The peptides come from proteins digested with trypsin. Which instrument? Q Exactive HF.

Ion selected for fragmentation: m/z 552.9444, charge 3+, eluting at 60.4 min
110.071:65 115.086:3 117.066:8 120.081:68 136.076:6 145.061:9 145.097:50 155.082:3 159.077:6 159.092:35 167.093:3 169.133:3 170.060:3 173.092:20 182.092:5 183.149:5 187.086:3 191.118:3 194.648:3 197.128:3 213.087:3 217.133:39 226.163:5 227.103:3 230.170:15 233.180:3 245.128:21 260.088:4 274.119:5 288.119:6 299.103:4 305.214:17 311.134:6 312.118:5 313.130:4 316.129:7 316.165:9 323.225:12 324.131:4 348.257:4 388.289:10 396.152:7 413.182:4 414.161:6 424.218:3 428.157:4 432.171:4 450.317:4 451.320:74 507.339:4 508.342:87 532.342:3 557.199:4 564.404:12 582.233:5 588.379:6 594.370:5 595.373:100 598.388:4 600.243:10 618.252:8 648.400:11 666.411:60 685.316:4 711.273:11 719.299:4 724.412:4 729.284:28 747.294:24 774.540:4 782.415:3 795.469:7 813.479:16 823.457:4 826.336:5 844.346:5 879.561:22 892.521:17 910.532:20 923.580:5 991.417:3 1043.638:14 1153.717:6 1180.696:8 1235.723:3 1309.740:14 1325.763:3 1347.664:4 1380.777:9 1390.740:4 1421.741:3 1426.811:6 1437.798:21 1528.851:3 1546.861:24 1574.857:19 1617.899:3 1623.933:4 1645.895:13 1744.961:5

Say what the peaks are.
117.066 (int. GS-CO), 120.081 (imm F), 145.061 (int. GS), 145.097 (a2), 155.082 (b2-H2O), 159.077 (int. AS), 159.092 (imm W), 173.092 (b2), 217.133 (int. PF-CO), 226.163 (y1++), 227.103 (int. EP), 245.128 (int. PF), 260.088 (int. DGS), 274.119 (int. SW), 288.119 (b3), 305.214 (cleaved tag), 316.129 (int. WE), 316.165 (int. PFA), 413.182 (int. WEP), 414.161 (b5-H2O), 432.171 (b5), 451.320 (y1), 508.342 (y2), 595.373 (y3), 600.243 (b6-H2O), 618.252 (b6), 648.400 (y4-H2O), 666.411 (y4), 719.299 (a7), 729.284 (b7-H2O), 747.294 (b7), 795.469 (y5-H2O), 813.479 (y5), 826.336 (b8-H2O), 844.346 (b8), 892.521 (y6-H2O), 910.532 (y6), 991.417 (b9)

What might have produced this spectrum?
#1 TADGSWEPFASGK[TMTpro] [near certain]